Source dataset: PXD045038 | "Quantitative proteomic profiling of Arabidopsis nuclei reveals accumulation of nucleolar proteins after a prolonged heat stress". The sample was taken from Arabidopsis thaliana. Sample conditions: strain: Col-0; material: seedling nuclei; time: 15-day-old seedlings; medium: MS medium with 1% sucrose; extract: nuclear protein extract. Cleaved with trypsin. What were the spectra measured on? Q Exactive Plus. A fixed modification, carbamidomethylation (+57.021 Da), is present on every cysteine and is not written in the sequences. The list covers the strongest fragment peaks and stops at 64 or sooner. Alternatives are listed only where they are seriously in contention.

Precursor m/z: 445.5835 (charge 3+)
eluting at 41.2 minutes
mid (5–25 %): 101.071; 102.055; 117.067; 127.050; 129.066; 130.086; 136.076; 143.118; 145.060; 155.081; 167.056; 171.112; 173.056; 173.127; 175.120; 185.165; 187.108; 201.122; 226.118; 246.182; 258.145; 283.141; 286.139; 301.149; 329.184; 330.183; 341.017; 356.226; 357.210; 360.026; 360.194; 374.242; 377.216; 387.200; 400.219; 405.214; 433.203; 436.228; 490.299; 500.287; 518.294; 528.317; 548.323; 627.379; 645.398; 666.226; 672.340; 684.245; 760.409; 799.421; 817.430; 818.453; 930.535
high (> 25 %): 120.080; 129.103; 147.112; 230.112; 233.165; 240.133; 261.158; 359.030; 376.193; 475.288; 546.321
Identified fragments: y1 +K at 147.112 | y2 +V at 246.182 | y3 +Q at 374.242 | y4 +T at 475.288 | y5 +A at 546.321 | y6 +V at 645.398 | y7 +D at 760.409 | y8 +G at 817.430 | y9 +L at 930.535 | b2 +GS at 145.060 | b3 +L at 258.145 | b4 +F at 405.214 | b5 +L at 518.294 | y1-H2O at 129.103 | y1-NH3 at 130.086 | y3-NH3 at 357.210 | y5-H2O at 528.317 | y6-H2O at 627.379 | y8-H2O at 799.421 | y8-H2O++ at 400.219 | b2-H2O at 127.050 | b3-H2O at 240.133 | b4-H2O at 387.200 | b5-H2O at 500.287 | b7-H2O at 672.340 | a2 at 117.067 | a5 at 490.299 | internal-LG-CO at 143.118 | internal-LG at 171.112 | internal-GD at 173.056 | internal-SL-CO at 173.127 | internal-SL at 201.122 | internal-TQ at 230.112 | internal-LF-CO at 233.165 | internal-LF at 261.158 | internal-ATQ-H2O at 283.141 | internal-LGD at 286.139 | internal-ATQ at 301.149 | internal-TQV at 329.184 | immonium Q at 101.071 | immonium F at 120.080
Putative IDs:
* GSLFLGDVATQVK (0.99)
Formula: C60H99N15O19
Intensity explained: 78%
Bonds covered: 11 of 12
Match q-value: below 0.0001
Precursor neutral mass: 1333.729 Da
Order not fixed by the main ion series: G1-S2